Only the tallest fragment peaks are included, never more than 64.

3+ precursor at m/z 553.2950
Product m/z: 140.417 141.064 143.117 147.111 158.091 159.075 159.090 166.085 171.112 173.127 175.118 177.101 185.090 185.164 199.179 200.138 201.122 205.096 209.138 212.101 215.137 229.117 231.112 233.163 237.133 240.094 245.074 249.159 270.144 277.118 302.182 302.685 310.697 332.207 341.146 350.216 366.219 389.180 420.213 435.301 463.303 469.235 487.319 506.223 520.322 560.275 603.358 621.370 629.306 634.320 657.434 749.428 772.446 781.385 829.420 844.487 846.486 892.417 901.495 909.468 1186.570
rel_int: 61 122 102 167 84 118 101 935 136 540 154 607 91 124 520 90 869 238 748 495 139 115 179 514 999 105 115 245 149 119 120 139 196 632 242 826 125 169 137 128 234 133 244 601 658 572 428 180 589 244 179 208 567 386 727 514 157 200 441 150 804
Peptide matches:
#1 HVILGTQQFKPNEF (secure)
Formula: C77H116N20O21 | Precursor mass error: +0.5 ppm | Explained intensity: 39% | Protein match: Eukaryotic translation initiation factor 3 subunit D (EIF3D, O15371) | Protein positions: 463-476 | Peptide ends: one end was not made by the enzyme
Peak labels: 166.085 y1; 209.138 a2; 237.133 b2; 277.118 y2-H2O; 302.182 b6-H2O++; 332.207 b3-H2O; 341.146 internal-PNE; 350.216 b3; 463.303 b4; 506.223 y4; 520.322 b5; 603.358 b6-H2O; 621.370 b6; 634.320 y5; 749.428 b7; 781.385 y6; 892.417 y7-NH3

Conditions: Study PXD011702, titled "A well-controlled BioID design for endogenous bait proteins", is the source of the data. Source organism: Homo sapiens. The sample: strain: HCT116; material: cells; treatment: doxorubicin and biotin; dose: doxorubicin 1 µM; biotin 50 µM; time: 24 h; medium: McCoy's 5A with dialyzed FBS; extract: streptavidin enrichment of biotinylated proteins. Proteolysis was carried out with trypsin. The peptides were measured on Q Exactive. Fragment peaks have been charge-reduced to 1+ wherever their charge could be determined.